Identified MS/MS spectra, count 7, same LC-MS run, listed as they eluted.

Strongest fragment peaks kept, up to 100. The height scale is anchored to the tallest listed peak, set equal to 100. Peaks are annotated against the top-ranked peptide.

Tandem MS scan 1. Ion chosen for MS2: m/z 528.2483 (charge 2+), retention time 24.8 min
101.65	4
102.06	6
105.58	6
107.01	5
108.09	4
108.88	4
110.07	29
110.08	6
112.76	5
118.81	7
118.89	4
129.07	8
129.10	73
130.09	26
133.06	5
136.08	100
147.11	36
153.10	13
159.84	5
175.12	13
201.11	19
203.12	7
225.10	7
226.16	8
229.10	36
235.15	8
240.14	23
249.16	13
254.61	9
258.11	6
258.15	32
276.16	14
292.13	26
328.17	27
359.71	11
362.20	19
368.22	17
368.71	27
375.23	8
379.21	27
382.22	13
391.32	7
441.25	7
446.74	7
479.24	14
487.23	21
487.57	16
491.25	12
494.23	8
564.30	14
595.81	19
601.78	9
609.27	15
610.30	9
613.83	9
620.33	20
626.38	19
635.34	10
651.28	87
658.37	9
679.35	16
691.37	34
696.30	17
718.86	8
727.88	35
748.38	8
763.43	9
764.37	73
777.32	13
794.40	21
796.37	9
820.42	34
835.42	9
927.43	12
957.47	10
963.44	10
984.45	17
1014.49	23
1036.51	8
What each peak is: 147.11 [y_1], 362.20 [y_3], 491.25 [y_4], 651.28 [y_5], 764.37 [y_6], 927.43 [y_7], 984.45 [y_8], 129.07 [b_2], 292.13 [b_3], 129.10 [y_1-H2O], 130.09 [y_1-NH3], 258.15 [y_2-NH3], 102.06 [imm. E], 136.08 [imm. Y]
Best hit: AGYLC[+57.0215]ESQK (confidence 99%)
Cleavages seen: 7 of 8; Protein: Trifunctional enzyme subunit alpha, mitochondrial (HADHA, P40939); Taxon: Homo sapiens

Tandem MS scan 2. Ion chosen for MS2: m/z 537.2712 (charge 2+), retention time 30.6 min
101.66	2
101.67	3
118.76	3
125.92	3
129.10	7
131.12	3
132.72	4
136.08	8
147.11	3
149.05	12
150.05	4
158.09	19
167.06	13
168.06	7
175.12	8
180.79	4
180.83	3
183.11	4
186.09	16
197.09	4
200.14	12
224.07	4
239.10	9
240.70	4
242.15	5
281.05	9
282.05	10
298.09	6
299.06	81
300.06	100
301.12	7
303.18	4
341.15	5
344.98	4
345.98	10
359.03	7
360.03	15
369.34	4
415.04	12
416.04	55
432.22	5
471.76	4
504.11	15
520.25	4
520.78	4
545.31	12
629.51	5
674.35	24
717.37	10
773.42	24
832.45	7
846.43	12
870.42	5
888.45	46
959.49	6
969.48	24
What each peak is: 175.12 [y_1], 303.18 [y_2], 432.22 [y_3], 545.31 [y_4], 674.35 [y_5], 773.42 [y_6], 888.45 [y_7], 959.49 [y_8], 186.09 [b_2], 301.12 [b_3], 158.09 [a_2]
Best hit: NADVELQ[+0.9840]QR (confidence 95%)
Cleavages seen: 8 of 8

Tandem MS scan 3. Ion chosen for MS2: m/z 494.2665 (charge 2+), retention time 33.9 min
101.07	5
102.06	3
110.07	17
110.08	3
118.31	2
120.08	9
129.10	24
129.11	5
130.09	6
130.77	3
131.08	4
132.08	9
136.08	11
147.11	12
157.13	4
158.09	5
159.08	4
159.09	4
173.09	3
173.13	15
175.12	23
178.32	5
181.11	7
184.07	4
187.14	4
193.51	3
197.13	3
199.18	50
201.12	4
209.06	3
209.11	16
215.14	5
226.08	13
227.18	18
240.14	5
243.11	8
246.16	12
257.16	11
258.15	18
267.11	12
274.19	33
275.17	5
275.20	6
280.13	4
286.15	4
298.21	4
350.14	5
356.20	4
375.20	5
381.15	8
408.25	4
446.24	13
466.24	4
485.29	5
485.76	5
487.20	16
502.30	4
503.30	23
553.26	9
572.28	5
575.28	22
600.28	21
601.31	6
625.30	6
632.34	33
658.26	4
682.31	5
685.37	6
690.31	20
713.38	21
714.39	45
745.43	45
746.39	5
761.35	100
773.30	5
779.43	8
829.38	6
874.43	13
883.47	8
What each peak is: 175.12 [y_1], 246.16 [y_2], 375.20 [y_3], 446.24 [y_4], 575.28 [y_5], 690.31 [y_6], 761.35 [y_7], 874.43 [y_8], 227.18 [b_2], 158.09 [y_1-NH3], 199.18 [a_2], 102.06 [imm. E]
Best hit: LLADQ[+0.9840]AEAR (confidence 99%)
Cleavages seen: 8 of 8; Protein: Large ribosomal subunit protein eL19 (RPL19, P84098); Taxon: Homo sapiens

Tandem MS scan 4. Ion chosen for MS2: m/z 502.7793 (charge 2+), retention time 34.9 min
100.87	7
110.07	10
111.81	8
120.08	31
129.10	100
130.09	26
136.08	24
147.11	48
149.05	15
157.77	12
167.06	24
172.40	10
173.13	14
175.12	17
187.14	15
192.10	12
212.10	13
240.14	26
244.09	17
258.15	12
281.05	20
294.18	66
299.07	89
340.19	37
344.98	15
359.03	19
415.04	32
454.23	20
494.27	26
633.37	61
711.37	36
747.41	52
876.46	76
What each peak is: 147.11 [y_1], 294.18 [y_2], 633.37 [y_5], 747.41 [y_6], 876.46 [y_7], 258.15 [b_2], 711.37 [b_6], 129.10 [y_1-H2O], 130.09 [y_1-NH3], 240.14 [b_2-H2O], 494.27 [precursor-NH3++], 212.10 [NP internal], 340.19 [PLQ[+0.9840] internal], 454.23 [ENPL internal], 120.08 [imm. F]
Best hit: KENPLQ[+0.9840]FK (confidence 95%)
Cleavages seen: 5 of 7

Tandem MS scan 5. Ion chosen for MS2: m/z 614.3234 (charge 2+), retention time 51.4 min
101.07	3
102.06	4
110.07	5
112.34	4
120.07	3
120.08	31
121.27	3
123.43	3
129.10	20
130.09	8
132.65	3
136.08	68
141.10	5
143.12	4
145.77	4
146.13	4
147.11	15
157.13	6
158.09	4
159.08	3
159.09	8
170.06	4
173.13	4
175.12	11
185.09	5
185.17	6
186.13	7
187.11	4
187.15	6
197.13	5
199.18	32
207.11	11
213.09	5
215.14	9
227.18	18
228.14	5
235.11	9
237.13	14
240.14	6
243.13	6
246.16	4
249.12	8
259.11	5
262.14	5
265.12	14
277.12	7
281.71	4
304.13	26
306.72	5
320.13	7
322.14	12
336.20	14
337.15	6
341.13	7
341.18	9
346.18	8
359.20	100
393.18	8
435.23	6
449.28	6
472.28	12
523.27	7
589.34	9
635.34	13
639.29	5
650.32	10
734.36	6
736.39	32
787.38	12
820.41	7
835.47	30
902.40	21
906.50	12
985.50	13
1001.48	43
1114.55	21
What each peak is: 147.11 [y_1], 262.14 [y_2], 359.20 [y_3], 472.28 [y_4], 635.34 [y_5], 736.39 [y_6], 835.47 [y_7], 906.50 [y_8], 159.08 [b_2], 322.14 [b_3], 393.18 [b_4], 129.10 [y_1-H2O], 130.09 [y_1-NH3], 341.18 [y_3-H2O], 304.13 [b_3-H2O], 435.23 [TYAV internal], 136.08 [imm. Y]
Best hit: GTYAVTYIPDK (confidence 99%)
Cleavages seen: 9 of 10; Protein: Filamin-B (FLNB, O75369); Taxon: Homo sapiens

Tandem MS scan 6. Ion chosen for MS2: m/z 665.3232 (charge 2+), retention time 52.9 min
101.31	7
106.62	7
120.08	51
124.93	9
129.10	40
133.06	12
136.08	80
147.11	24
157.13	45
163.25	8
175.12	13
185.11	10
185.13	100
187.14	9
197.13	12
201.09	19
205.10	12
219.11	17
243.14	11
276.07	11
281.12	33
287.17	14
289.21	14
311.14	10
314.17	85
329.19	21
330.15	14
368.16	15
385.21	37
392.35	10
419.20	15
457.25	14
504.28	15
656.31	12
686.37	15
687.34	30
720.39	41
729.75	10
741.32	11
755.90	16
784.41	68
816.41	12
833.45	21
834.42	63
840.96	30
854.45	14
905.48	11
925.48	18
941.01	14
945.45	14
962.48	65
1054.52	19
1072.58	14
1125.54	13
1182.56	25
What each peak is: 175.12 [y_1], 329.19 [y_3], 457.25 [y_4], 687.34 [y_6], 834.42 [y_7], 962.48 [y_8], 1125.54 [y_9], 1182.56 [y_10], 205.10 [b_2], 368.16 [b_3], 816.41 [y_7-H2O], 945.45 [y_8-NH3], 656.31 [precursor-H2O++], 120.08 [imm. F], 136.08 [imm. Y]
Best hit: FGYQFTQ[+0.9840]QGPR (confidence 90%); else FGYQFTQQ[+0.9840]GPR (confidence 5%)
Cleavages seen: 8 of 10; Protein: Tropomodulin-3 (TMOD3, Q9NYL9); Taxon: Homo sapiens

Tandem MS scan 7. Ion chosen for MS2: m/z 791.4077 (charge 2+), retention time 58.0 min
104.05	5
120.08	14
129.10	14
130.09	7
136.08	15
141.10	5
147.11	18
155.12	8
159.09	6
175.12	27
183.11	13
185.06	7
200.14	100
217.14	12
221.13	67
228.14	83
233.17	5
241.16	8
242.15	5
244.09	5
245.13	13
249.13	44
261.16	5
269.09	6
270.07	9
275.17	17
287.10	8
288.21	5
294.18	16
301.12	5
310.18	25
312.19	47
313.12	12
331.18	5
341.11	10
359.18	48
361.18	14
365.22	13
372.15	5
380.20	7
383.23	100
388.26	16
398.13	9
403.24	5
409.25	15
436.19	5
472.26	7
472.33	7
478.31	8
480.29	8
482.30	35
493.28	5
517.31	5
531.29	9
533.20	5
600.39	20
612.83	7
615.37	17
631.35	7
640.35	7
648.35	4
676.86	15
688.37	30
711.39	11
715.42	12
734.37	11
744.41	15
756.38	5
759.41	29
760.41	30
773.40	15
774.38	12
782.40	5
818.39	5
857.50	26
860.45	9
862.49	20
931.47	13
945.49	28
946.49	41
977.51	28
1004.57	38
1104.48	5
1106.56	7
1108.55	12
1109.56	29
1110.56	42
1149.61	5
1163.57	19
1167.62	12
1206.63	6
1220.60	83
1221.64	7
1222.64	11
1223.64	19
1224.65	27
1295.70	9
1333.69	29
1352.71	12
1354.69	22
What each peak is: 175.12 [y_1], 288.21 [y_2], 472.33 [y_4], 600.39 [y_5], 715.42 [y_6], 862.49 [y_7], 977.51 [y_8], 1106.56 [y_9], 1163.57 [y_10], 1220.60 [y_11], 1333.69 [y_12], 249.13 [b_2], 221.13 [a_2], 782.40 [precursor-H2O++], 228.14 [LGG internal], 244.09 [GGE internal], 120.08 [imm. F]
Best hit: TFLGGEDFDQALLR (confidence 99%)
Cleavages seen: 11 of 13; Protein: Stress-70 protein, mitochondrial (HSPA9, P38646); Taxon: Homo sapiens

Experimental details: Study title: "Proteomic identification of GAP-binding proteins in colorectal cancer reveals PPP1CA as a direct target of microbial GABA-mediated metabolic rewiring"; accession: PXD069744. Taxon: Homo sapiens. Sample conditions: strain: RKO; material: cell lysate; health: colorectal cancer; treatment: glyceraldehyde 3-phosphate. Digested with trypsin. Setup: Orbitrap Fusion Lumos, HCD.